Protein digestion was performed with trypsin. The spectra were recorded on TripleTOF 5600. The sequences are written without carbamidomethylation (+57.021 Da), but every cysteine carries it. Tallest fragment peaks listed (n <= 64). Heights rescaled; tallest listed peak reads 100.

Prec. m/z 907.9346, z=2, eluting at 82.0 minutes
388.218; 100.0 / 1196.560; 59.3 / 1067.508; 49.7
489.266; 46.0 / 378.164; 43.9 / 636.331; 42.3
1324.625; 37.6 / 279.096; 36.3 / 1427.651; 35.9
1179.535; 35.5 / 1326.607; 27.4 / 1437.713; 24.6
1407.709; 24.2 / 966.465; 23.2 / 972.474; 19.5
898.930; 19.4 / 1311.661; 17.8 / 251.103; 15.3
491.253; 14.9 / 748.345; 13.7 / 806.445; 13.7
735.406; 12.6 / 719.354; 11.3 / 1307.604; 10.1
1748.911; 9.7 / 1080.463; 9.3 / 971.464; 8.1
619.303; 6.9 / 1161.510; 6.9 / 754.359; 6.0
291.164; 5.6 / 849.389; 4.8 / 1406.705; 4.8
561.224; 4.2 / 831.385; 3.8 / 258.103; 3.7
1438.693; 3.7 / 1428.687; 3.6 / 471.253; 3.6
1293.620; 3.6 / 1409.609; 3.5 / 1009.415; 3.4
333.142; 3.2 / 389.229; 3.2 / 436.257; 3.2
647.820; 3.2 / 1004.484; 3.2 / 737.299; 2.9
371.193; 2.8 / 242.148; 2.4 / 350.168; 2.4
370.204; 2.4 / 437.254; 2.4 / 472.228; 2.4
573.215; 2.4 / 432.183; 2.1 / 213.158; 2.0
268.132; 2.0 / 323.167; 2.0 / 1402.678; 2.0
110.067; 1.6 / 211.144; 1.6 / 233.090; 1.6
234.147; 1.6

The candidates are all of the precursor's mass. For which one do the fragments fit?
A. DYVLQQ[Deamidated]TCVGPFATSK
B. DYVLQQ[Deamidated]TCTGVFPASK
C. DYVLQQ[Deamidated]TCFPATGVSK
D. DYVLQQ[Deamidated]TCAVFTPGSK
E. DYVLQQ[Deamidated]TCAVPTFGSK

Chosen: D (DYVLQQ[Deamidated]TCAVFTPGSK). Matched b and y ions: 15 for A, 15 for B, 15 for C, 24 for D and 20 for E.

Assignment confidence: 0.99
Annotated peaks:
234.147  y2
291.164  y3
388.218  y4
489.266  y5
636.331  y6
735.406  y7
806.445  y8
966.465  y9
1067.508  y10
1196.560  y11
1324.625  y12
1437.713  y13
719.354  y13(2+)
279.096  b2
378.164  b3
491.253  b4
619.303  b5
748.345  b6
849.389  b7
1009.415  b8
1080.463  b9
1179.535  b10
1326.607  b11
1427.651  b12
370.204  y4-H2O
371.193  y4-NH3
471.253  y5-H2O
1307.604  y12-NH3
831.385  b7-H2O
1161.510  b10-H2O
251.103  a2
350.168  a3
898.930  precursor-H2O(2+)
213.158  internal-VL
242.148  internal-LQ